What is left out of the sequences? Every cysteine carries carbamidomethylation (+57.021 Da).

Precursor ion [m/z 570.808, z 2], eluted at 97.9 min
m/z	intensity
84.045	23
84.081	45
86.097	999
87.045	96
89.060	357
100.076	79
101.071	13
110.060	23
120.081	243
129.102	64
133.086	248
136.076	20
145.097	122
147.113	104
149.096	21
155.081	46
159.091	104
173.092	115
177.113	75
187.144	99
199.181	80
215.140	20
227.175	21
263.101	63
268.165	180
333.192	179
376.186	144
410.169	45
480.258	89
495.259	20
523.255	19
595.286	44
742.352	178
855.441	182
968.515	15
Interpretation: ATILFDFWK
Probability: 99%
Modified residues: none; Elemental formula: C58H81N11O13; Calculated monoisotopic mass: 1139.6015 Da; Bond coverage: 7 of 8; Organism: Arabidopsis thaliana; Order not shown by the fragments: A1-T2
Labelled peaks:
- 147.113: y1 +K
- 333.192: y2 +W
- 480.258: y3 +F
- 595.286: y4 +D
- 742.352: y5 +F
- 855.441: y6 +L
- 968.515: y7 +I
- 173.092: b2 +AT
- 129.102: y1-H2O
- 155.081: b2-H2O
- 268.165: b3-H2O
- 145.097: a2
- 187.144: int(TI-CO)
- 199.181: int(IL-CO)
- 215.140: int(TI)
- 227.175: int(IL)
- 263.101: int(FD)
- 376.186: int(LFD)
- 410.169: int(FDF)
- 523.255: int(LFDF)
- 84.081: Imm-K-NH3
- 86.097: Imm-L/I
- 120.081: Imm-F
- 159.091: Imm-W

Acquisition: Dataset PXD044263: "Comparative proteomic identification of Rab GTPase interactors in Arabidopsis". Organism of origin: Arabidopsis thaliana. Sample conditions: strain: Col-0; material: roots; treatment: naphthyl acetic acid; dose: 5 µM; time: 3 days after treatment (17 days growth); medium: 0.3x Murashige and Skoog, 1% sucrose, liquid; extract: anti-GFP co-immunoprecipitation of crosslinked microsomes. Cleavage enzyme: trypsin. Instrument = Q Exactive.